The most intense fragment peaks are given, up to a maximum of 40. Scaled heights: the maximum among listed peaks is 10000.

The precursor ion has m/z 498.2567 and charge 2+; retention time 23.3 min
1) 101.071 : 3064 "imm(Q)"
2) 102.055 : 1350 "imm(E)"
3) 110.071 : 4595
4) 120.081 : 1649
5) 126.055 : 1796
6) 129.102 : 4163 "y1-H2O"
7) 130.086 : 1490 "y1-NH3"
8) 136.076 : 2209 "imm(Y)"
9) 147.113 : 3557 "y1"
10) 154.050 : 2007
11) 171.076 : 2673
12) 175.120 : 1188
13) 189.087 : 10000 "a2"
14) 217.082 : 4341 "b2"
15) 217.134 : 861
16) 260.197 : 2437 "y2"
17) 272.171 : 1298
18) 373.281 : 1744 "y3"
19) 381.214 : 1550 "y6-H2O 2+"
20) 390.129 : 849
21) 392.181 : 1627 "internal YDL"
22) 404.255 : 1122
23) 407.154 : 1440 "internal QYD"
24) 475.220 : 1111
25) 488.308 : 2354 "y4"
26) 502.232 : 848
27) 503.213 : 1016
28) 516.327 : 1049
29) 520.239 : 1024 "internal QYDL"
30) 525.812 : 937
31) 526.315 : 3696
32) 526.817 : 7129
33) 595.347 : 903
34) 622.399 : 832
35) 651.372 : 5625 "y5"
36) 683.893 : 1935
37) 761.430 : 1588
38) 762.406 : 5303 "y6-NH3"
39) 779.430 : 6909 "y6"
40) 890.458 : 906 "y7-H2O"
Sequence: SEQYDLLK, probability 99%
Precursor error: +1.7 ppm | Explained intensity: 61% | Protein: Orotate phosphoribosyltransferase (pyrE, B2UPP1) | Protein's organism: Akkermansia muciniphila | Measured neutral mass: 994.499 Da

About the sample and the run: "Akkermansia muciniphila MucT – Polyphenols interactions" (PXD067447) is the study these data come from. Species of origin: Akkermansia muciniphila ATCC BAA-835. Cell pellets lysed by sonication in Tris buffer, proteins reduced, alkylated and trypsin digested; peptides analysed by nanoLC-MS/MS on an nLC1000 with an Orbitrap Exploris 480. The sample: strain: MucT (ATCC BAA-835); material: cells; medium: basal medium; treatment: vehicle control; time: 12 h. The sample was digested using trypsin. MS/MS on Orbitrap Exploris 480, fragmentation by HCD.